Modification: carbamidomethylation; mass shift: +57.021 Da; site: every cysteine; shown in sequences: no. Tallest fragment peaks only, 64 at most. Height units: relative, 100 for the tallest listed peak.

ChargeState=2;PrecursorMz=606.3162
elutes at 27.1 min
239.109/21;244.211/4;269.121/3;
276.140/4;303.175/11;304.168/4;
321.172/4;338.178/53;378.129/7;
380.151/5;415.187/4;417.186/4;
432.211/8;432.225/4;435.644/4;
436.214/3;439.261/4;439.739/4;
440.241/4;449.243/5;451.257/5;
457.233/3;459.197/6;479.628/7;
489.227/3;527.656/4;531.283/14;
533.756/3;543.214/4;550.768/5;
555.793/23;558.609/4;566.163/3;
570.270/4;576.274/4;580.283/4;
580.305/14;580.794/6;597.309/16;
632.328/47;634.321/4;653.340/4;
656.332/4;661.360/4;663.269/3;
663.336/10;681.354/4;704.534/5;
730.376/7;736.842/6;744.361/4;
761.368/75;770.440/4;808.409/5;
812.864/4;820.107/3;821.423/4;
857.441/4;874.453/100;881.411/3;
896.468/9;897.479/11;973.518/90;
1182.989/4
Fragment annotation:
* 303.175 = y2 +QR
* 432.211 = y3 +E
* 531.283 = y4 +V
* 632.328 = y5 +T
* 761.368 = y6 +E
* 874.453 = y7 +L
* 973.518 = y8 +V
* 555.793 = y9++ +H
* 239.109 = b2 +TH
* 338.178 = b3 +V
* 451.257 = b4 +L
* 580.305 = b5 +E
* 681.354 = b6 +T
* 415.187 = y3-NH3
* 663.336 = b6-H2O
* 597.309 = precursor-H2O++
Likeliest peptide: THVLETVEQR
Match confidence: 0.99
Molecular formula: C51H86N16O18
Calculated monoisotopic mass: 1210.6306 Da
Matched intensity: 69%
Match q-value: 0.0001
Neutral mass: 1210.618 Da
Peptide ends: one end was not made by the enzyme

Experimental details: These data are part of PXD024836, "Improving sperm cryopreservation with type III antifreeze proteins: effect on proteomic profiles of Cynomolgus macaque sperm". Conditions of this sample: organism: Macaca fascicularis; material: sperm. Proteolysis was carried out with trypsin. The data come from timsTOF Pro.